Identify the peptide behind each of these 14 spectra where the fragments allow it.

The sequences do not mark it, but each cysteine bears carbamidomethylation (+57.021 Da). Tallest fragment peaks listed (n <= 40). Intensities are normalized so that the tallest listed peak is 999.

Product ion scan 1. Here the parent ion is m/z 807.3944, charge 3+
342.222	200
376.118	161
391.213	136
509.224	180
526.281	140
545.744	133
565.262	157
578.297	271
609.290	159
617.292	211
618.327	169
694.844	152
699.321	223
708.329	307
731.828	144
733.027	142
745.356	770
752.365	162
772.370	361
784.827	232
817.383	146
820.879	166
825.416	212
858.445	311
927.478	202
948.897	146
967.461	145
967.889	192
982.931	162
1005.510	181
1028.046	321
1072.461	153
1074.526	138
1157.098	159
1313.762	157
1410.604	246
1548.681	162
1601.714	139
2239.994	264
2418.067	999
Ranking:
* LKNEIEEALDMEFLQQQADR (0.90)
Source protein: T-complex protein 11 (Tcp11, Q01755)
Taxon: Mus musculus
Labelled peaks: y5 at 617.292, y6 at 745.356, y7 at 858.445, y8 at 1005.510, b8 at 927.478, b10 2+ at 578.297, int. DME at 376.118

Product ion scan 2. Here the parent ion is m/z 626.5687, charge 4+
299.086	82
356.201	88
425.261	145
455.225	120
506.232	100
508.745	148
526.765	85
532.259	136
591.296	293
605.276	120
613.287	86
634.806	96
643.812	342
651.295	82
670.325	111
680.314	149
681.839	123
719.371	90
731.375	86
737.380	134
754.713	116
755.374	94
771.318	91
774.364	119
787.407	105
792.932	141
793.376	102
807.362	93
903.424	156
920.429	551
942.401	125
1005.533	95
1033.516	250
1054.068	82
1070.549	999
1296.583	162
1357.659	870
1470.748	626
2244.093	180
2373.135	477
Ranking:
* LQYKEEEILASEPTHYFIHR (0.90)
Source protein: Fibrous sheath-interacting protein 2 (Fsip2, A2ARZ3)
Taxon: Mus musculus
Labelled peaks: y3 at 425.261, y8 at 1070.549, y10 2+ at 643.812, y11 at 1357.659, y12 at 1470.748, y18 3+ at 754.713, b7 at 920.429, b8 at 1033.516, b18 3+ at 731.375, y8-H2O 2+ at 526.765, y9-H2O 2+ at 591.296, y10-H2O 2+ at 634.806, y11-H2O 2+ at 670.325, y18-H2O at 2244.093, y19-NH3 at 2373.135, b6-NH3 at 774.364, b8-NH3 2+ at 508.745

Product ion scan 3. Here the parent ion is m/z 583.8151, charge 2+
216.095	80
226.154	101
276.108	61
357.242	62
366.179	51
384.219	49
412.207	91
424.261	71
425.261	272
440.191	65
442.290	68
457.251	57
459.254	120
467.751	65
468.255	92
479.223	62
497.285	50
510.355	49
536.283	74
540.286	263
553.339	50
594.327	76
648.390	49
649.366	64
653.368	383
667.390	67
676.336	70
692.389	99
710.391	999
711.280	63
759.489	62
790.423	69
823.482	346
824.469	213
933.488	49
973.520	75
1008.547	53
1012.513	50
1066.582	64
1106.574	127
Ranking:
* TGGQLGLDHLR (0.99)
Source protein: Rab3 GTPase-activating protein catalytic subunit (Rab3gap1, Q80UJ7)
Taxon: Mus musculus
Labelled peaks: y3 at 425.261, y4 at 540.286, y5 at 653.368, y6 at 710.391, y7 at 823.482, y9 at 1008.547, b3 at 216.095, y6-H2O at 692.389, y8-NH3 2+ at 467.751

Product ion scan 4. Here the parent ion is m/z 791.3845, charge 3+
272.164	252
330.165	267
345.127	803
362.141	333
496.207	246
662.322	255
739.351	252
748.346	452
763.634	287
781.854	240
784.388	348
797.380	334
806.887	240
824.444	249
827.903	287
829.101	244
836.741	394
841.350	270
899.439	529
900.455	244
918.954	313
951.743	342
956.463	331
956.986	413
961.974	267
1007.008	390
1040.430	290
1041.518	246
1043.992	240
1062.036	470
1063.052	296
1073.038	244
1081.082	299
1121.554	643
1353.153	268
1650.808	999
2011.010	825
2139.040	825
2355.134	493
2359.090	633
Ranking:
* MTEVNFPLEHYTLELQDHR (0.90)
Source protein: Nuclear pore membrane glycoprotein 210-like (Nup210l, Q9D2F7)
Taxon: Mus musculus
Labelled peaks: y6 at 797.380, y13 at 1650.808, y14 2+ at 899.439, y15 2+ at 956.463, y16 at 2011.010, b3 at 362.141, int. TEV at 330.165

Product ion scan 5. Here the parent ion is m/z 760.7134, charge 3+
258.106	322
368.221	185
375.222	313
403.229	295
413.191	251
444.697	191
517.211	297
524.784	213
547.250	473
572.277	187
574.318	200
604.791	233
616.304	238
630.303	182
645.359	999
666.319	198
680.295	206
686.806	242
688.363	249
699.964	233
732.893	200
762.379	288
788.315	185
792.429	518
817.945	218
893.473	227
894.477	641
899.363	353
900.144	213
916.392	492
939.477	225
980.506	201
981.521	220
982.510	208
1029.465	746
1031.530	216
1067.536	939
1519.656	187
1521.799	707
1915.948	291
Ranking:
* AALQENECLLASSTFAQAEVK (0.90)
Source protein: Leucine-rich PPR motif-containing protein, mitochondrial (Lrpprc, Q6PB66)
Taxon: Mus musculus
Labelled peaks: y3 at 375.222, y5 at 574.318, y6 at 645.359, y7 at 792.429, y8 at 893.473, y9 at 980.506, y10 at 1067.536, b8 at 916.392, b9 at 1029.465, b8-NH3 at 899.363, int. NECL at 517.211

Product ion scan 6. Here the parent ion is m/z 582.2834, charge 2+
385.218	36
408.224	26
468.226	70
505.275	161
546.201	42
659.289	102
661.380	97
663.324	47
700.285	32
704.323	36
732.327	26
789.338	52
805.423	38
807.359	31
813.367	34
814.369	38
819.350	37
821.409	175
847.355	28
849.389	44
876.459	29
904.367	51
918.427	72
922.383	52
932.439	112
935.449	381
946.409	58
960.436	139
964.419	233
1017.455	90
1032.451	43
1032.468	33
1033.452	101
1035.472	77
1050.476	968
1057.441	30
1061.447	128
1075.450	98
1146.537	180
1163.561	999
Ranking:
* IDNCRPGFGK (0.99)
Source protein: Zona pellucida-binding protein 2 (Zpbp2, Q6X786)
Taxon: Mus musculus
Labelled peaks: y4 at 408.224, y5 at 505.275, y6 at 661.380, y7 at 821.409, y8 at 935.449, y8 2+ at 468.226, y9 at 1050.476, b5 at 659.289, b7 at 813.367, b8 at 960.436, b9 at 1017.455, y8-NH3 at 918.427, y9-H2O at 1032.468, y9-NH3 at 1033.452, a8 at 932.439, prec at 1163.561

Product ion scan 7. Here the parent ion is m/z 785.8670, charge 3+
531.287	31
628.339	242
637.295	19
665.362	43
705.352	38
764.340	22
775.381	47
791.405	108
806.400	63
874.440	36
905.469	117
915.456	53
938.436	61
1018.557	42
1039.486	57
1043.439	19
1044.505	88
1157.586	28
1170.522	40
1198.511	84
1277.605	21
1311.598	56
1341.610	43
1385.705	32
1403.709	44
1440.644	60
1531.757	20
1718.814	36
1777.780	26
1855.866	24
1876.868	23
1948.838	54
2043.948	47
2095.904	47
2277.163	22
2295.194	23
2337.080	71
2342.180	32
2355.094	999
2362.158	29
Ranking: unknown

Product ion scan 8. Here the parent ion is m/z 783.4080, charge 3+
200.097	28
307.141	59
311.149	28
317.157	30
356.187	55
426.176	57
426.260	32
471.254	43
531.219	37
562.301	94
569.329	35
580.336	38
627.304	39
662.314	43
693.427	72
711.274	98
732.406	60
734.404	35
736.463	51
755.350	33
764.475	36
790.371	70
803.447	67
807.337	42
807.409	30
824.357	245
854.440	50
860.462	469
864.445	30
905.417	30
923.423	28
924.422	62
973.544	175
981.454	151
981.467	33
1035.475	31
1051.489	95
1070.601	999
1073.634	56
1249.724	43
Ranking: not identified

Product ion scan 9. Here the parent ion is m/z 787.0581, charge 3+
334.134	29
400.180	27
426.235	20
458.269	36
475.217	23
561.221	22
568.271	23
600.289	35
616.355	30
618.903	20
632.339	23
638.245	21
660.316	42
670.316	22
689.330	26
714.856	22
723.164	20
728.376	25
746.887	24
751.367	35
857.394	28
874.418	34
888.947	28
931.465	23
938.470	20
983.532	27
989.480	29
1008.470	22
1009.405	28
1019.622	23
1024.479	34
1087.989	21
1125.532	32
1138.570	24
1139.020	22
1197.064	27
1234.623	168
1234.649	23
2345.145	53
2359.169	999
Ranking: no peptide assigned

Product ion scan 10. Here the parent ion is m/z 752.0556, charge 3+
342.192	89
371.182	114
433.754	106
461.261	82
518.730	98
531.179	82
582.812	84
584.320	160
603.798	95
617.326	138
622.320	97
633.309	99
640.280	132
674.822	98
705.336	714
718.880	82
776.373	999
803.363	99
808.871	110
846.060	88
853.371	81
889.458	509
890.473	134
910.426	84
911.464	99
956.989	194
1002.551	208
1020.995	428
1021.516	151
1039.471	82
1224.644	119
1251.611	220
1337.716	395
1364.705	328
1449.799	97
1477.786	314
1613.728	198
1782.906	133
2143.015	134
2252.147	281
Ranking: not identified

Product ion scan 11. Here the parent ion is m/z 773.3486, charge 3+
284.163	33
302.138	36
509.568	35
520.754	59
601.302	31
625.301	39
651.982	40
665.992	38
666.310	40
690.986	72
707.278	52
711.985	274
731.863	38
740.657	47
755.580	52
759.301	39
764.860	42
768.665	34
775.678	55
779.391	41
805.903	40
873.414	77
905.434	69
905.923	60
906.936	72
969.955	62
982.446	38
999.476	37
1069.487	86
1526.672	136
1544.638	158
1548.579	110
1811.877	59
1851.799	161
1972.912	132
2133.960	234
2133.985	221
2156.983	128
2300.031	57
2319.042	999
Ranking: no reliable match

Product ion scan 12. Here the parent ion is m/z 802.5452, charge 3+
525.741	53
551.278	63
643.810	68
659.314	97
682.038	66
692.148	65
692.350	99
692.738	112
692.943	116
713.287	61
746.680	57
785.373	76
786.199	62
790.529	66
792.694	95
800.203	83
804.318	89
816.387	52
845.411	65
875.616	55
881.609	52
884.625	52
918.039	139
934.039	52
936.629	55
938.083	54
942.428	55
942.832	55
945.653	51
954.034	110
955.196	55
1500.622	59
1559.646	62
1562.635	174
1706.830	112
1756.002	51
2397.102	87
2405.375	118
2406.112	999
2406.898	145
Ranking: no reliable match

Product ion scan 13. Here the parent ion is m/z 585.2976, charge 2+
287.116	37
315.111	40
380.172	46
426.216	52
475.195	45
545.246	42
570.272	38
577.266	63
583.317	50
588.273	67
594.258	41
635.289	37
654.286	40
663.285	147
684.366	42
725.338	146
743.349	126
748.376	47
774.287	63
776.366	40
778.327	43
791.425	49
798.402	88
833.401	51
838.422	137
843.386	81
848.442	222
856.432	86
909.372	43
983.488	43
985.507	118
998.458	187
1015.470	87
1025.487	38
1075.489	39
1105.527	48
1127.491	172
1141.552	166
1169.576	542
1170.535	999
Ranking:
* [+42.0106]-AAHGGSAASSALK (0.75)
Labelled peaks: y9 at 791.425, y10 at 848.442, y11 at 985.507, b7 at 594.258

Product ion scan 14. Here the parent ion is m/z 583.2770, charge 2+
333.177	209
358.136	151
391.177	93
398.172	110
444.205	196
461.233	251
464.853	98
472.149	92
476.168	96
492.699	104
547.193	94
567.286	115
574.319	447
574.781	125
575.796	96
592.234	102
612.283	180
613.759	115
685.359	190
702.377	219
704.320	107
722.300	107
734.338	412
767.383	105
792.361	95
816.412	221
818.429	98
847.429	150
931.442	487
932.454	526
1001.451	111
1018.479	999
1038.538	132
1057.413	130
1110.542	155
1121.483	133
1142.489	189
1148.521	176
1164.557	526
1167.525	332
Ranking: not identified

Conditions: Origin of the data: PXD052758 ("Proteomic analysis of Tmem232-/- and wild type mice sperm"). Sample species: Mus musculus. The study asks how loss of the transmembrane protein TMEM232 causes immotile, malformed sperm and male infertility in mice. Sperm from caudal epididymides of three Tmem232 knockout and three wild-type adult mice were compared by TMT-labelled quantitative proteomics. enzyme=trypsin. Which instrument? timsTOF Pro. Charge deconvolution was applied to those fragments whose charge was readable.